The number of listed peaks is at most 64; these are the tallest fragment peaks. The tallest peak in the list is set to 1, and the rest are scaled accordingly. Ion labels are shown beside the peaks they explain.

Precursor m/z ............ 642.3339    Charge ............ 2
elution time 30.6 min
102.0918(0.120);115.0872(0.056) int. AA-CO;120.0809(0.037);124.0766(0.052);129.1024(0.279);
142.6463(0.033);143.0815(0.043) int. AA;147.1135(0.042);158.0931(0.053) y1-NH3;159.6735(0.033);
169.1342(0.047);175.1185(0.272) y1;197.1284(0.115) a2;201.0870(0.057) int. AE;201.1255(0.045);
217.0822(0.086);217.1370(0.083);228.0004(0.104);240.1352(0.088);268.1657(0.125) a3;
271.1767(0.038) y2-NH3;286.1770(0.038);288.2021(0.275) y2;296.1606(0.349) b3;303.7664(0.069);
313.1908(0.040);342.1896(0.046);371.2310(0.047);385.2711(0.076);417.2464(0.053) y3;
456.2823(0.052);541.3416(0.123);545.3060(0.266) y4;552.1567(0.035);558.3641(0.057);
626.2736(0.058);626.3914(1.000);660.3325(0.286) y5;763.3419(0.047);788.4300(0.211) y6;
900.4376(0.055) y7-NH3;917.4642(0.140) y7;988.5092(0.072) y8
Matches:
1) (pyro)-QLAAEKDQEIR - almost certain, 99%
PTMs: cyclisation to pyroglutamate on the N-terminus; Explained intensity: 47%; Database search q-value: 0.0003; Source protein: Electron transfer flavoprotein-ubiquinone oxidoreductase (Etf-QO, Q7JWF1); Residues: 78-88; Protein's organism: Drosophila melanogaster

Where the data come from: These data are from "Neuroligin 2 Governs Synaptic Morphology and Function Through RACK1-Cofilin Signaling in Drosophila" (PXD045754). The sample was prepared from Drosophila melanogaster. The sample: extract: affinity pull-down. The digest was prepared with trypsin. The instrument was Q Exactive, and the fragmentation method was HCD.